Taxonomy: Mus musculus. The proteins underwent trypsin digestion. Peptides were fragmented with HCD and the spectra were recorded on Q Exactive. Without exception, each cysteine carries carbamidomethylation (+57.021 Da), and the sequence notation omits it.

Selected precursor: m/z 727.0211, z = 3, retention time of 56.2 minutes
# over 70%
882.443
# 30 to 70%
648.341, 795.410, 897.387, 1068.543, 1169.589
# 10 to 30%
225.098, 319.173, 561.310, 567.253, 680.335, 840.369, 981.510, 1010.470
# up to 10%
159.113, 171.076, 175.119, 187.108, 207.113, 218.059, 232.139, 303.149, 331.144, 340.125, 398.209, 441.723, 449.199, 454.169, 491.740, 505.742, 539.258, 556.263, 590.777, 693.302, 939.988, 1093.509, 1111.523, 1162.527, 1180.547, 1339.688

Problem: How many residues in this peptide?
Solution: It contains 19 residues.

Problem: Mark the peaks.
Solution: 175.119: y1 +R | 232.139: y2 +G | 319.173: y3 +S | 561.310: y4 +K(gg) | 648.341: y5 +S | 795.410: y6 +F | 398.209: y6^2 | 882.443: y7 +S | 441.723: y7^2 | 981.510: y8 +V | 1068.543: y9 +S | 1169.589: y10 +T | 1339.688: y12 +GI | 225.098: b2 +SH | 340.125: b3 +D | 454.169: b4 +N | 567.253: b5 +I | 680.335: b6 +I | 840.369: b7 +C | 897.387: b8 +G | 449.199: b8^2 | 1010.470: b9 +I | 505.742: b9^2 | 1111.523: b10 +T | 556.263: b10^2 | 1093.509: b10-H2O | 1180.547: b11-H2O | 590.777: b11-H2O^2 | 539.258: a5 | 159.113: int SV-CO | 187.108: int SV | 218.059: int CG | 331.144: int ICG

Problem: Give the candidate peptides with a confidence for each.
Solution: SHDNIICGITSVSFSK(gg)SGR
ID confidence: 0.99

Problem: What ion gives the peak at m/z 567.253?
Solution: m/z 567.253 represents b5, namely the first 5 residues (SHDNI), charge 1+.

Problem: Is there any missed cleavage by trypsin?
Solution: Zero.

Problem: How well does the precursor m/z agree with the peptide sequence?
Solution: Calculation gives m/z 727.0235, hence an error of -3.3 ppm.

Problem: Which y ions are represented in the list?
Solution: y1, y2, y3, y4, y5, y6, y7, y8, y9, y10 and y12.